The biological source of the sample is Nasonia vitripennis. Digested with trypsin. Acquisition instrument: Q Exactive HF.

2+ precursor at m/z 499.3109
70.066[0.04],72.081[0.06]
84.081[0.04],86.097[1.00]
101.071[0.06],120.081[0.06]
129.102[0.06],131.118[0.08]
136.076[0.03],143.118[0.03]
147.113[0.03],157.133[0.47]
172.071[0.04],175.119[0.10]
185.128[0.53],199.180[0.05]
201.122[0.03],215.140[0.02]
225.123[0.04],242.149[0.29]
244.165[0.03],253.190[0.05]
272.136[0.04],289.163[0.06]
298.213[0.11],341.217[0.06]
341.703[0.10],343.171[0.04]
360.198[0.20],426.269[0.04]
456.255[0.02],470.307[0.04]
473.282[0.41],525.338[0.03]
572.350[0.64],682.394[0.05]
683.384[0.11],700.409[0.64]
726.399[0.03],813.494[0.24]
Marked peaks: 175.119 -> y1, 289.163 -> y2, 360.198 -> y3, 473.282 -> y4, 572.350 -> y5, 700.409 -> y6, 813.494 -> y7, 185.128 -> b2, 298.213 -> b3, 426.269 -> b4, 525.338 -> b5, 272.136 -> y2-NH3, 343.171 -> y3-NH3, 456.255 -> y4-NH3, 683.384 -> y6-NH3, 157.133 -> a2, 242.149 -> int(IQ), 341.217 -> int(IQV), 72.081 -> imm(V), 86.097 -> imm(L/I), 101.071 -> imm(Q)
Peptide: ALIQVLANR - 99%
Mods: none | Monoisotopic mass: 996.6080 Da | Intensity explained: 86% | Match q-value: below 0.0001 | Residues the ladder does not order: A1-L2